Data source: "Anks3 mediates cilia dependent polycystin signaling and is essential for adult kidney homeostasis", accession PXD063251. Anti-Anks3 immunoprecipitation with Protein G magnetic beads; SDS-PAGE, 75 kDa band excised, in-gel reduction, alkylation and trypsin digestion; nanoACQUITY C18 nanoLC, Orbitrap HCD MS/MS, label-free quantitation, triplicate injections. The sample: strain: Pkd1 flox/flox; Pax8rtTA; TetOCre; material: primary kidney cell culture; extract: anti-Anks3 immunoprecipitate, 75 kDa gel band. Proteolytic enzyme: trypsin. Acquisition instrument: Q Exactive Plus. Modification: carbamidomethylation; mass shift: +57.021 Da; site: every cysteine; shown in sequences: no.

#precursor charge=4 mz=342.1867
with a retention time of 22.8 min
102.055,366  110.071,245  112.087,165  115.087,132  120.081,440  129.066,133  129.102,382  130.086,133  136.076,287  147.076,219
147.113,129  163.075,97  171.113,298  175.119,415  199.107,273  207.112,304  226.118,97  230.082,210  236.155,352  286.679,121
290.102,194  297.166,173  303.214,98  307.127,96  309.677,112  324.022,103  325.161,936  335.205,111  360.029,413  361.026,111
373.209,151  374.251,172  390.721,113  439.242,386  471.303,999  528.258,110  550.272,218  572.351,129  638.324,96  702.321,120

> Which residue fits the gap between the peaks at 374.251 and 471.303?
gap=97.052; residue=proline (P); residue mass=97.053

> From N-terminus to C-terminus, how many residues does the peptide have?
Peptide length = 12 residues.

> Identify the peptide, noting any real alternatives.
EGRPQEPTPAKR (high)

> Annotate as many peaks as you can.
102.055	a1
112.087	imm R-NH3
171.113	internal PT-CO
175.119	y1
199.107	internal PT
226.118	internal PQ
236.155	y4^2
286.679	y5^2
303.214	y2
325.161	b3-H2O
335.205	y6^2
374.251	y3
390.721	y7-H2O^2
439.242	internal GRPQ
471.303	y4
550.272	b5-H2O
572.351	y5

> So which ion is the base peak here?
At m/z 471.303: y4, corresponding to the last 4 residues (PAKR), charge 1+.

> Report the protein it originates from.
Serine/arginine repetitive matrix protein 2 (Srrm2, Q8BTI8), residues 2546 to 2557.

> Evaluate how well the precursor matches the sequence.
That is an error of +1.2 ppm, since the calculated m/z is 342.1863.